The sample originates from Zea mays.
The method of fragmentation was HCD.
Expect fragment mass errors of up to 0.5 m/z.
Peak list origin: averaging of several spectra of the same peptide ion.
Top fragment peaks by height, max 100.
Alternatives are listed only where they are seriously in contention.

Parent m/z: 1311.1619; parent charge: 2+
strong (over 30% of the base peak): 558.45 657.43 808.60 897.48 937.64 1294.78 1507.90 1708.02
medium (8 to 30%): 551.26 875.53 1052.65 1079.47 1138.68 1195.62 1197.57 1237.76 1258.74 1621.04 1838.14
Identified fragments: 558.45 -> y6 | 657.43 -> b7 | 808.60 -> y8 | 897.48 -> b9-NH3 | 937.64 -> y9 | 1052.65 -> y10 | 1195.62 -> b24^2+ | 1197.57 -> b12-H2O | 1258.74 -> y25-H2O^2+ | 1507.90 -> y15 | 1621.04 -> y16 | 1708.02 -> y17
Proposed sequence: SPASNEAQESLTIGIADEHIGAVVGR (highly likely)
Mods: none; Share of listed intensity explained: 75%; Order taken from the database: S1-A7, Q8-E9, T12-A16, H19-I20, G21-V24, G25-R26